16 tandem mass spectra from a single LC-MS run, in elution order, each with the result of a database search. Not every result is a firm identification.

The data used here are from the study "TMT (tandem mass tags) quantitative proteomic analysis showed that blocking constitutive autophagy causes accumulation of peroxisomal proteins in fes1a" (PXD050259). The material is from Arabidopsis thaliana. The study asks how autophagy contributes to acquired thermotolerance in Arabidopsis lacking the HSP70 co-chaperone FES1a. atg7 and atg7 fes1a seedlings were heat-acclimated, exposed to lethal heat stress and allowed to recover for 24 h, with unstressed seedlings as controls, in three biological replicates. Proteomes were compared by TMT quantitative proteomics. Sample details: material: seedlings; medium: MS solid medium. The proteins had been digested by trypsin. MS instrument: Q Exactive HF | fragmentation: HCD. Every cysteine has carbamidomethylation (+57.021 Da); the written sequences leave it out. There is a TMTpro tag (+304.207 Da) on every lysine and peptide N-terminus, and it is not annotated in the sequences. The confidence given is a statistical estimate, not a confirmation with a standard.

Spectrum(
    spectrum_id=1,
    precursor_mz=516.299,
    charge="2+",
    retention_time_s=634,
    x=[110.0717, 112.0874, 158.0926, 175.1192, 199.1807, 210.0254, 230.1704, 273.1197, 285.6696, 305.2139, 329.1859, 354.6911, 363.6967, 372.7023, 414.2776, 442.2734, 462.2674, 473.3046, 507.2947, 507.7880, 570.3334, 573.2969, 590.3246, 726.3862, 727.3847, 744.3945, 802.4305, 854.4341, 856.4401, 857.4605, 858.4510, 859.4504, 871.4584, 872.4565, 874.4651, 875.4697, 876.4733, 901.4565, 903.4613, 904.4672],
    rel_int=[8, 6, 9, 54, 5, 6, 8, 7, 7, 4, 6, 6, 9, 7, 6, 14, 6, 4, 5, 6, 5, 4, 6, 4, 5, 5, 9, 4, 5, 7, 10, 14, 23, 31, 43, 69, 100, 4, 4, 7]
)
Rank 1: HGASSIR (95%)
Explained intensity: 30%
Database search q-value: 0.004
Cleavage: one end was not made by the enzyme
Peak annotations:
| m/z | ion |
|---|---|
| 110.0717 | immonium H |
| 112.0874 | immonium R-NH3 |
| 158.0926 | y1-NH3 |
| 175.1192 | y1 |
| 305.2139 | cleaved tag |
| 329.1859 | b4 2+ |
| 363.6967 | b5-H2O 2+ |
| 372.7023 | b5 2+ |
| 414.2776 | a1 |
| 442.2734 | b1 |
| 462.2674 | y4 |
| 507.2947 | prec-H2O 2+ |
| 507.7880 | prec-NH3 2+ |
| 570.3334 | b3 |
| 573.2969 | y6-NH3 |
| 590.3246 | y6 |
| 726.3862 | b5-H2O |
| 744.3945 | b5 |

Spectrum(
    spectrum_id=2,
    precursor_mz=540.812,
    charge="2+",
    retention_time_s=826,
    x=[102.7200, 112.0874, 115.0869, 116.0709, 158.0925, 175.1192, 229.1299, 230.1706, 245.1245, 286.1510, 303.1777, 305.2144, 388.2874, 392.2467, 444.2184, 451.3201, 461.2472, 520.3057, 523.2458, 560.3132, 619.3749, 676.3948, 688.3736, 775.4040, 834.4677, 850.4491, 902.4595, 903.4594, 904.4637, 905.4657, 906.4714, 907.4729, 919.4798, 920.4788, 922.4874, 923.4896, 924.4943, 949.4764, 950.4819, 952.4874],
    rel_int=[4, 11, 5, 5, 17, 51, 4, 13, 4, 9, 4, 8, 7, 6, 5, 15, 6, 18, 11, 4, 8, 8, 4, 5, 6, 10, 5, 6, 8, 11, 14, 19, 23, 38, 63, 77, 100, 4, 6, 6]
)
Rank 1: SQVGTGAR isolated at M+1 (99%)
Explained intensity: 27%
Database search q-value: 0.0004
Peak annotations:
| m/z | ion |
|---|---|
| 112.0874 | immonium R-NH3 |
| 158.0925 | y1-NH3 |
| 175.1192 | y1 |
| 229.1299 | y2-NH3 |
| 286.1510 | y3-NH3 |
| 303.1777 | y3 |
| 305.2144 | cleaved tag |
| 392.2467 | b1 |
| 444.2184 | y5-NH3 |
| 461.2472 | y5 |
| 520.3057 | b2 |
| 560.3132 | y6 |
| 619.3749 | b3 |
| 676.3948 | b4 |
| 688.3736 | y7 |
| 834.4677 | b6 |

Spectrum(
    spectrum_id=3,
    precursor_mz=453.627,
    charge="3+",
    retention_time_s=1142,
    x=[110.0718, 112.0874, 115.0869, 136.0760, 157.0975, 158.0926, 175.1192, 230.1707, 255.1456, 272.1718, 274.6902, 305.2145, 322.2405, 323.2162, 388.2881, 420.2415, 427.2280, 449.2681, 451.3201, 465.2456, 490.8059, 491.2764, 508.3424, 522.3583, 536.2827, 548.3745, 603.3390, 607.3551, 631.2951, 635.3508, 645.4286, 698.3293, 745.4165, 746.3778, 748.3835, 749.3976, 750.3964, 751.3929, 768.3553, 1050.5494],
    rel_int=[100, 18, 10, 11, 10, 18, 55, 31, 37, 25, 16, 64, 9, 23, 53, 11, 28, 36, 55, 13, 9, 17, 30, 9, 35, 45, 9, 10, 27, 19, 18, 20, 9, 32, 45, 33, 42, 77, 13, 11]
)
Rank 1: no peptide assigned

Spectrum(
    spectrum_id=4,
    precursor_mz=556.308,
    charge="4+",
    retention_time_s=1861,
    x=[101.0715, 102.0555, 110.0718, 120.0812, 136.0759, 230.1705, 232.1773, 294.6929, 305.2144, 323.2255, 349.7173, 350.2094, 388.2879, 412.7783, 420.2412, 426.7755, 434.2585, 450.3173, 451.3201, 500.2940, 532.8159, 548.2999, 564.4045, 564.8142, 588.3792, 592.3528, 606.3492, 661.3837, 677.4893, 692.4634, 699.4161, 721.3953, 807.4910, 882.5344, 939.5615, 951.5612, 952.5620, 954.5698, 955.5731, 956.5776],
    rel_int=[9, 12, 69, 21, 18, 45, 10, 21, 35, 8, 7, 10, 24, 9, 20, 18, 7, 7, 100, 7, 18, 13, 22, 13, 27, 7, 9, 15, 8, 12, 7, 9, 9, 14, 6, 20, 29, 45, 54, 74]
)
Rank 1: KDM(+15.99)EFTEQHK isolated at M+1 (98%)
Explained intensity: 40%
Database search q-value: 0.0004
Peak annotations:
| m/z | ion |
|---|---|
| 101.0715 | immonium Q |
| 102.0555 | immonium E |
| 110.0718 | immonium H |
| 120.0812 | immonium F |
| 294.6929 | y2 2+ |
| 305.2144 | cleaved tag |
| 350.2094 | y3-NH3 2+ |
| 426.7755 | b2 2+ |
| 451.3201 | y1 |
| 500.2940 | b3 2+ |
| 564.8142 | b4 2+ |
| 588.3792 | y2 |
| 699.4161 | y3-NH3 |

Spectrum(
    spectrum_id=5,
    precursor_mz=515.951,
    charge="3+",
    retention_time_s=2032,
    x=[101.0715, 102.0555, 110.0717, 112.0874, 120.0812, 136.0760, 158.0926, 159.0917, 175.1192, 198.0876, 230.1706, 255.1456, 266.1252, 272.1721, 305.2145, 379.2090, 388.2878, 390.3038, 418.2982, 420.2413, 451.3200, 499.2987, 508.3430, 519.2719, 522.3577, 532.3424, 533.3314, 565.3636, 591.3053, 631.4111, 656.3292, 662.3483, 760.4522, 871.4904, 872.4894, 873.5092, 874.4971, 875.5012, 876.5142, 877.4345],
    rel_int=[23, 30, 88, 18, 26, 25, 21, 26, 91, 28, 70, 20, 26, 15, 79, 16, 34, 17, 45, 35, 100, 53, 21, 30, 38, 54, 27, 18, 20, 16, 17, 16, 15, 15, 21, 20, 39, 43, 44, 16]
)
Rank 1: INVEQHCLAR isolated at M+2 (99%)
Explained intensity: 43%
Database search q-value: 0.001
Peak annotations:
| m/z | ion |
|---|---|
| 101.0715 | immonium Q |
| 102.0555 | immonium E |
| 110.0717 | immonium H |
| 112.0874 | immonium R-NH3 |
| 158.0926 | y1-NH3 |
| 175.1192 | y1 |
| 305.2145 | cleaved tag |
| 390.3038 | a1 |
| 418.2982 | b1 |
| 519.2719 | y4 |
| 532.3424 | b2 |
| 631.4111 | b3 |
| 656.3292 | y5 |
| 760.4522 | b4 |
| 871.4904 | b5-NH3 |
| 872.4894 | b5-NH3 isotope |

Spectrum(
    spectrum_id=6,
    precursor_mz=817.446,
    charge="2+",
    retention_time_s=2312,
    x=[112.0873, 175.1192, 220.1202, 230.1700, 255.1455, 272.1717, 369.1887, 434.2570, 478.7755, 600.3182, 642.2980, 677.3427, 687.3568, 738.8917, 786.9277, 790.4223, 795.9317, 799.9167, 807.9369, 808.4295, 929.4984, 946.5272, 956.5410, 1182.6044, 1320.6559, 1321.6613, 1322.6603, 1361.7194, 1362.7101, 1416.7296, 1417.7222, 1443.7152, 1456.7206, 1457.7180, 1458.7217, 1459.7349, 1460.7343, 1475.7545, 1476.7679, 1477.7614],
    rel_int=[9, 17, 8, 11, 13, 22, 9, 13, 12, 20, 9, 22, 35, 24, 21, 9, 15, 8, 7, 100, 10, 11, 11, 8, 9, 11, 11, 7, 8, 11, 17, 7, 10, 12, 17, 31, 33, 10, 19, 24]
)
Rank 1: ENEIRPFGNPR isolated at M+1 (99%)
Explained intensity: 51%
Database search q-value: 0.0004
Peak annotations:
| m/z | ion |
|---|---|
| 112.0873 | immonium R-NH3 |
| 175.1192 | y1 |
| 255.1455 | y2-NH3 |
| 272.1717 | y2 |
| 369.1887 | y3-NH3 |
| 434.2570 | b1 |
| 478.7755 | y8 2+ |
| 600.3182 | y10 2+ |
| 677.3427 | b3 |
| 687.3568 | y6 |
| 790.4223 | b4 |
| 807.9369 | prec-H2O 2+ |
| 808.4295 | prec-NH3 2+ |
| 929.4984 | b5-NH3 |
| 946.5272 | b5 |
| 956.5410 | y8 |
| 1182.6044 | y10-NH3 |
| 1361.7194 | b9 |

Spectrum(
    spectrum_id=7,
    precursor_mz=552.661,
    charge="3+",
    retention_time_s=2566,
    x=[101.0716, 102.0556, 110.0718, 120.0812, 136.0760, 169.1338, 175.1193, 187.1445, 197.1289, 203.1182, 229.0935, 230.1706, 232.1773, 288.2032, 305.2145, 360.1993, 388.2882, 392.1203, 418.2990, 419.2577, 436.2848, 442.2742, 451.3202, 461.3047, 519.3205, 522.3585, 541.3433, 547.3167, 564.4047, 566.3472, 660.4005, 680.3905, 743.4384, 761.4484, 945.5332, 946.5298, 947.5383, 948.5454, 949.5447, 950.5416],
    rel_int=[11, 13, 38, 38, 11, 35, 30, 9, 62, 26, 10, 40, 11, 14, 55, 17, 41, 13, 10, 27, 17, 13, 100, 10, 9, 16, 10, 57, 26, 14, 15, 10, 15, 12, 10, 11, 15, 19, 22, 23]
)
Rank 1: NQITITNDK isolated at M+1 (99%)
Explained intensity: 35%
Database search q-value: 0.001
Peak annotations:
| m/z | ion |
|---|---|
| 101.0716 | immonium Q |
| 305.2145 | cleaved tag |
| 419.2577 | b1 |
| 451.3202 | y1 |
| 519.3205 | a2 |
| 547.3167 | b2 |
| 566.3472 | y2 |
| 660.4005 | b3 |
| 680.3905 | y3 |
| 743.4384 | b4-H2O |
| 761.4484 | b4 |

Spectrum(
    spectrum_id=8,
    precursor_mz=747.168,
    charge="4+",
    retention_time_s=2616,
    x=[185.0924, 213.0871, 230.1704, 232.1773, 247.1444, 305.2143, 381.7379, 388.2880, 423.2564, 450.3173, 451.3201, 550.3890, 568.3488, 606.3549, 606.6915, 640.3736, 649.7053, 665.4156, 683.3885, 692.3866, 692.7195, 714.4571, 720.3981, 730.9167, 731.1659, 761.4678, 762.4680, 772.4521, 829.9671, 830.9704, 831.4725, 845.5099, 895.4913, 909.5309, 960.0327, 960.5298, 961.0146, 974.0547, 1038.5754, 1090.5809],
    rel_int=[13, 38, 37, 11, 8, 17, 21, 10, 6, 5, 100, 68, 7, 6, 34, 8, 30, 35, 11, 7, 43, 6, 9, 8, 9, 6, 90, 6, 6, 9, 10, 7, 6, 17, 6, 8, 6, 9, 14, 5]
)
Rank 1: KKEEFQDEEM(+15.99)PDVK isolated at M+1 (99%)
Explained intensity: 75%
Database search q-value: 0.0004
Peak annotations:
| m/z | ion |
|---|---|
| 185.0924 | internal-PD-CO |
| 213.0871 | internal-PD |
| 305.2143 | cleaved tag |
| 381.7379 | y4 2+ |
| 451.3201 | y1 |
| 550.3890 | y2 |
| 568.3488 | b6 3+ |
| 606.6915 | b7 3+ |
| 649.7053 | b8 3+ |
| 665.4156 | y3 |
| 692.7195 | b9 3+ |
| 714.4571 | b4 2+ |
| 730.9167 | prec-CH4SO 4+ |
| 731.1659 | prec-CH4SO 4+ isotope |
| 762.4680 | y4 |
| 845.5099 | y5-CH4SO |
| 909.5309 | b7 2+ |
| 974.0547 | b8 2+ |
| 1038.5754 | b9 2+ |

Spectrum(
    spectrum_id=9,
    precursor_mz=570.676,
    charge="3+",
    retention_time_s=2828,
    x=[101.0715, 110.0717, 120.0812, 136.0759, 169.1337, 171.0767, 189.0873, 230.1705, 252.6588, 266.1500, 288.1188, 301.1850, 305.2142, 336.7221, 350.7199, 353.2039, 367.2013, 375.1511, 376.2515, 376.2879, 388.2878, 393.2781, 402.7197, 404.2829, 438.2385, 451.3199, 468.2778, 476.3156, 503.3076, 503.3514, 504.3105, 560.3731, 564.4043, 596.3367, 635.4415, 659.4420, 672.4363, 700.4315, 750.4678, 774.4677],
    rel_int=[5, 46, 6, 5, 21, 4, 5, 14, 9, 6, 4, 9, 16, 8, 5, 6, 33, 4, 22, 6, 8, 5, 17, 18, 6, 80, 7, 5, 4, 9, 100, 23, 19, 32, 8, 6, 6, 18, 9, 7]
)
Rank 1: AQPVSTADALK isolated at M+1 (99%)
Explained intensity: 49%
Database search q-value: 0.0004
Peak annotations:
| m/z | ion |
|---|---|
| 101.0715 | immonium Q |
| 171.0767 | internal-ST-H2O |
| 189.0873 | internal-ST |
| 288.1188 | internal-TAD |
| 305.2142 | cleaved tag |
| 375.1511 | internal-STAD |
| 376.2515 | b1 |
| 451.3199 | y1 |
| 476.3156 | a2 |
| 504.3105 | b2 |
| 564.4043 | y2 |
| 635.4415 | y3 |
| 672.4363 | a4 |
| 700.4315 | b4 |
| 750.4678 | y4 |

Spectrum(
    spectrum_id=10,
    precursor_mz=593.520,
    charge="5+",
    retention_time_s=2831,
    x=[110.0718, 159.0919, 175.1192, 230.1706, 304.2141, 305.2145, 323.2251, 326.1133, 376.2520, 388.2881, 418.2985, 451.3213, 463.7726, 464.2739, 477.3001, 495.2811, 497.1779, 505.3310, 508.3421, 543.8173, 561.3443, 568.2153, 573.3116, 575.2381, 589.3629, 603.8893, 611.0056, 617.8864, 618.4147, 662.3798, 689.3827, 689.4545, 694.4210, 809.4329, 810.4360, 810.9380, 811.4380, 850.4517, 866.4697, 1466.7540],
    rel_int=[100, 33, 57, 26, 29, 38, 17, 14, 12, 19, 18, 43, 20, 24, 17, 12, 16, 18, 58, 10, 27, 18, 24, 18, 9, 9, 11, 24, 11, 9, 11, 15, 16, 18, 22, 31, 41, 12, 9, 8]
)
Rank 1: ATPDKIHGCELHEGDWGK isolated at M+1 (99%)
Explained intensity: 47%
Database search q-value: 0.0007
Peak annotations:
| m/z | ion |
|---|---|
| 110.0718 | immonium H |
| 159.0919 | immonium W |
| 305.2145 | cleaved tag |
| 376.2520 | b1 |
| 451.3213 | y1 |
| 477.3001 | b2 |
| 508.3421 | y2 |
| 561.3443 | b5 2+ |
| 573.3116 | b10 3+ |
| 611.0056 | b11 3+ |
| 617.8864 | b6 2+ |
| 689.3827 | b4 |
| 694.4210 | y3 |
| 850.4517 | b10-H2O 2+ |
| 866.4697 | y5 |

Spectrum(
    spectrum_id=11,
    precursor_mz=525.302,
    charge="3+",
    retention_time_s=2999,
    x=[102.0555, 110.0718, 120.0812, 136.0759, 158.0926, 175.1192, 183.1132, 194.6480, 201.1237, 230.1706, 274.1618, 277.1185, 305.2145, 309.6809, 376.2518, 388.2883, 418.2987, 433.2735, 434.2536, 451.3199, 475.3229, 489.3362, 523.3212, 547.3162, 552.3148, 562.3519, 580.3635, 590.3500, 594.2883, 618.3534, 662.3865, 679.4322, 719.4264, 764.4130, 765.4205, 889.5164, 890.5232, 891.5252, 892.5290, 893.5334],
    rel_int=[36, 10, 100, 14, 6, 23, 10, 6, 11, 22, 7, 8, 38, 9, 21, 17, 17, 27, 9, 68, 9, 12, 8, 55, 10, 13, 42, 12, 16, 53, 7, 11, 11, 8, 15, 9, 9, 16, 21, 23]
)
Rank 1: QNAFEVEK isolated at M+1 (99%)
Explained intensity: 57%
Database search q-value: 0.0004
Peak annotations:
| m/z | ion |
|---|---|
| 102.0555 | immonium E |
| 120.0812 | immonium F |
| 277.1185 | internal-FE |
| 305.2145 | cleaved tag |
| 433.2735 | b1 |
| 451.3199 | y1 |
| 547.3162 | b2 |
| 562.3519 | y2-H2O |
| 580.3635 | y2 |
| 618.3534 | b3 |
| 679.4322 | y3 |
| 765.4205 | b4 |

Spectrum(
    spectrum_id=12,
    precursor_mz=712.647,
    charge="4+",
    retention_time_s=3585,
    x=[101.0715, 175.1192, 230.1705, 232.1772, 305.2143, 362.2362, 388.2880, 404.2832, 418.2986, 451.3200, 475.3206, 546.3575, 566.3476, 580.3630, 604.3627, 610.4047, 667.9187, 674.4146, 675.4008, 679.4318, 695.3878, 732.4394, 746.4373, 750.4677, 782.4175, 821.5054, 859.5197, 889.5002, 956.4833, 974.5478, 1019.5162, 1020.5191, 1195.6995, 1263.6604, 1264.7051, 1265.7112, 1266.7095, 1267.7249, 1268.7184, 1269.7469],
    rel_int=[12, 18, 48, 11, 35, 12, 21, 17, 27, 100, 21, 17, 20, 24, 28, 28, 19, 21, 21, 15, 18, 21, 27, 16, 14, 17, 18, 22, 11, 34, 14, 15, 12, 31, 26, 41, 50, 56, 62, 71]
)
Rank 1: LQQLKDEQGELSSSDEK isolated at M+1 (99%)
Explained intensity: 34%
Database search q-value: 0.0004
Peak annotations:
| m/z | ion |
|---|---|
| 101.0715 | immonium Q |
| 305.2143 | cleaved tag |
| 418.2986 | b1 |
| 451.3200 | y1 |
| 546.3575 | b2 |
| 580.3630 | y2 |
| 610.4047 | b5 2+ |
| 667.9187 | b6 2+ |
| 674.4146 | b3 |
| 695.3878 | y3 |
| 732.4394 | b7 2+ |
| 782.4175 | y4 |
| 889.5002 | b10 2+ |
| 956.4833 | y6 |

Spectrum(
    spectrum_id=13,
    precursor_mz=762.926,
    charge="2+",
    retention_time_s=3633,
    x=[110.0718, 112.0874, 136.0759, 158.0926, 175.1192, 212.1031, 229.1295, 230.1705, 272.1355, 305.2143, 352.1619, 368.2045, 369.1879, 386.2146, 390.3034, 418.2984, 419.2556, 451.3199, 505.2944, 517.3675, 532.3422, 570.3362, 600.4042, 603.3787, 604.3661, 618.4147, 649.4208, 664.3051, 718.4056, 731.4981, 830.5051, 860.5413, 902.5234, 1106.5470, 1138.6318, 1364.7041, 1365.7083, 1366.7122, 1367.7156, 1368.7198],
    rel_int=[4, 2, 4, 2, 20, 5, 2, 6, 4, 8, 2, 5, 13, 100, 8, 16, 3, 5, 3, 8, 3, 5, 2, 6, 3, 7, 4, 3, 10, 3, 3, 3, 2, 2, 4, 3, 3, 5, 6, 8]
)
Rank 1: IVTIEYDPNR isolated at M+1 (99%)
Explained intensity: 72%
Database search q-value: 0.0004
Peak annotations:
| m/z | ion |
|---|---|
| 112.0874 | immonium R-NH3 |
| 136.0759 | immonium Y |
| 158.0926 | y1-NH3 |
| 175.1192 | y1 |
| 212.1031 | internal-PN |
| 272.1355 | y2-NH3 |
| 305.2143 | cleaved tag |
| 368.2045 | y3-H2O |
| 369.1879 | y3-NH3 |
| 386.2146 | y3 |
| 390.3034 | a1 |
| 418.2984 | b1 |
| 517.3675 | b2 |
| 600.4042 | b3-H2O |
| 618.4147 | b3 |
| 664.3051 | y5 |
| 731.4981 | b4 |
| 860.5413 | b5 |
| 1106.5470 | y9 |
| 1138.6318 | b7 |

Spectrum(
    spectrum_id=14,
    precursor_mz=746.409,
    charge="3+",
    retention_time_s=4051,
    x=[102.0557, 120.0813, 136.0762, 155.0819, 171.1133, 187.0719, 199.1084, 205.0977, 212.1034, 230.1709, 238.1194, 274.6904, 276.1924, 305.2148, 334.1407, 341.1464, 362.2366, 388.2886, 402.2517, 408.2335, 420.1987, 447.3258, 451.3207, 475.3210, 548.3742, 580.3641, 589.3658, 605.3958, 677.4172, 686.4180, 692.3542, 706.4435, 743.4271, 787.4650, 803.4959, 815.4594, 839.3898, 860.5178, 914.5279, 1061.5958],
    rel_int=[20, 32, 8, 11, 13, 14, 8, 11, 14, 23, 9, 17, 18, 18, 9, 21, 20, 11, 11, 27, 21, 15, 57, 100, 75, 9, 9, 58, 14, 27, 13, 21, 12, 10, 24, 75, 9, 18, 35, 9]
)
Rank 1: GLPNEVFGEEGPTGPK isolated at M+1 (99%)
Explained intensity: 80%
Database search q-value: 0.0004
Peak annotations:
| m/z | ion |
|---|---|
| 102.0557 | immonium E |
| 120.0813 | immonium F |
| 155.0819 | internal-GP |
| 171.1133 | internal-PT-CO |
| 187.0719 | internal-GE |
| 199.1084 | internal-PT |
| 205.0977 | internal-FG |
| 212.1034 | internal-PN |
| 274.6904 | y2 2+ |
| 305.2148 | cleaved tag |
| 334.1407 | internal-FGE |
| 341.1464 | internal-PNE |
| 362.2366 | b1 |
| 402.2517 | y5 2+ |
| 447.3258 | a2 |
| 451.3207 | y1 |
| 475.3210 | b2 |
| 548.3742 | y2 |
| 605.3958 | y3 |
| 686.4180 | b4 |
| 706.4435 | y4 |
| 787.4650 | a5 |
| 803.4959 | y5 |
| 815.4594 | b5 |
| 860.5178 | y6 |
| 914.5279 | b6 |
| 1061.5958 | b7 |

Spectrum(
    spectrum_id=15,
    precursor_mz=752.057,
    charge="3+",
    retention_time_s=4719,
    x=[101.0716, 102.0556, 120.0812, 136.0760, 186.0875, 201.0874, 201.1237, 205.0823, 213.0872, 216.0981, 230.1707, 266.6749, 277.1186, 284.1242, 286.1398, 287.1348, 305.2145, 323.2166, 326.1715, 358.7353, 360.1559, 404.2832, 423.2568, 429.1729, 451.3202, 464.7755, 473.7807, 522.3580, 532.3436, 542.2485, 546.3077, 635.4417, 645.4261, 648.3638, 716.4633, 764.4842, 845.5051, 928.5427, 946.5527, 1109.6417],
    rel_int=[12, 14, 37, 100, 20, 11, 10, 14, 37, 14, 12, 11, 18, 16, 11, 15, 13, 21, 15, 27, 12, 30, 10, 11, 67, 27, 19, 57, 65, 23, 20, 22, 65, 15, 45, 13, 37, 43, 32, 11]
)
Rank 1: VQLAETYLSQAALGDANAD (90%)
Explained intensity: 52%
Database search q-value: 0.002
Cleavage: one end was not made by the enzyme
Peak annotations:
| m/z | ion |
|---|---|
| 101.0716 | immonium Q |
| 102.0556 | immonium E |
| 136.0760 | immonium Y |
| 186.0875 | internal-AN |
| 201.0874 | internal-AE |
| 201.1237 | internal-LS |
| 205.0823 | y2 |
| 216.0981 | internal-SQ |
| 286.1398 | internal-LGD |
| 287.1348 | internal-SQA |
| 305.2145 | cleaved tag |
| 404.2832 | b1 |
| 532.3436 | b2 |
| 645.4261 | b3 |
| 716.4633 | b4 |
| 845.5051 | b5 |
| 928.5427 | b6-H2O |
| 946.5527 | b6 |

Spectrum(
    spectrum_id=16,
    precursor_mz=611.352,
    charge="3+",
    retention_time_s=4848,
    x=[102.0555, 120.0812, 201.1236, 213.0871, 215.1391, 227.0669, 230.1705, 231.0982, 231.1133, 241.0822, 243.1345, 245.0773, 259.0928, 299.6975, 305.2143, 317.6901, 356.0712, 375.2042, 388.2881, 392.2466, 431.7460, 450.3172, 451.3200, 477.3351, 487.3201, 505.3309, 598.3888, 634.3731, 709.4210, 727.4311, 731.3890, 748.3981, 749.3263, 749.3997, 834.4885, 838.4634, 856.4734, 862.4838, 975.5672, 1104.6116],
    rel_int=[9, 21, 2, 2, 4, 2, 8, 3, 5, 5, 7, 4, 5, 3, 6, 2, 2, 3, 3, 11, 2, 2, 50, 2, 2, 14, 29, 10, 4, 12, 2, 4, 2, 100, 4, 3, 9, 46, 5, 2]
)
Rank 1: SIEDLLEEFK isolated at M+1 (99%)
Explained intensity: 92%
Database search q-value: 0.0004
Peak annotations:
| m/z | ion |
|---|---|
| 102.0555 | immonium E |
| 120.0812 | immonium F |
| 215.1391 | internal-IE-CO |
| 227.0669 | internal-ED-H2O |
| 231.0982 | internal-EE-CO |
| 241.0822 | internal-EE-H2O |
| 243.1345 | internal-IE |
| 245.0773 | internal-ED |
| 259.0928 | internal-EE |
| 299.6975 | y2 2+ |
| 305.2143 | cleaved tag |
| 392.2466 | b1 |
| 451.3200 | y1 |
| 477.3351 | a2 |
| 487.3201 | b2-H2O |
| 505.3309 | b2 |
| 598.3888 | y2 |
| 634.3731 | b3 |
| 709.4210 | y3-H2O |
| 727.4311 | y3 |
| 731.3890 | b4-H2O |
| 749.3997 | b4 |
| 834.4885 | a5 |
| 838.4634 | y4-H2O |
| 856.4734 | y4 |
| 862.4838 | b5 |
| 975.5672 | b6 |
| 1104.6116 | b7 |